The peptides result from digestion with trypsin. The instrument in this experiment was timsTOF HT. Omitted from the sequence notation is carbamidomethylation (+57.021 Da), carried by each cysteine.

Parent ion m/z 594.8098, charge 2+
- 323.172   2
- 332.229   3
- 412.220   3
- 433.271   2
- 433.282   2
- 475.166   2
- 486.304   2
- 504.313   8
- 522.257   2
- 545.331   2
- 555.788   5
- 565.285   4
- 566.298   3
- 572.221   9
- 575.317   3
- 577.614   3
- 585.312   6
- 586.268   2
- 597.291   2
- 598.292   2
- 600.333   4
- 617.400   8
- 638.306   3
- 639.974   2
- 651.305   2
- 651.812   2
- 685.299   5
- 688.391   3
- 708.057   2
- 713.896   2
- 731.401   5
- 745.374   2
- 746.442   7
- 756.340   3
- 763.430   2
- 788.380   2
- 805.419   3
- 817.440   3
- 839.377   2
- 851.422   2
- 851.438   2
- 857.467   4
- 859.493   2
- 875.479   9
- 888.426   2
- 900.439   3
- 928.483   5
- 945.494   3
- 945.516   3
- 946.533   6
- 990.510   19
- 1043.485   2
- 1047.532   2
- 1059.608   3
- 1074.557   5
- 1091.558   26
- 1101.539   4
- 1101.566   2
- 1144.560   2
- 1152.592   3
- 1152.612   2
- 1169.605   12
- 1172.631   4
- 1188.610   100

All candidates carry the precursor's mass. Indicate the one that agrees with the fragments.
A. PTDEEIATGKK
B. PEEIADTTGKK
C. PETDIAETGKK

Candidate A. Matches among the b and y ions: 11 for A, 4 for B and 5 for C.

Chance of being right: 0.99
Marked peaks: 1188.610 = prec, 1091.558 = y10, 990.510 = y9, 572.221 = b5, 875.479 = y8, 504.313 = y5, 617.400 = y6, 746.442 = y7, 685.299 = b6, 857.467 = y8-H2O, 756.340 = b7, 332.229 = y3, 486.304 = y5-H2O, 839.377 = b8-H2O, 475.166 = int(TDEE), 433.282 = y4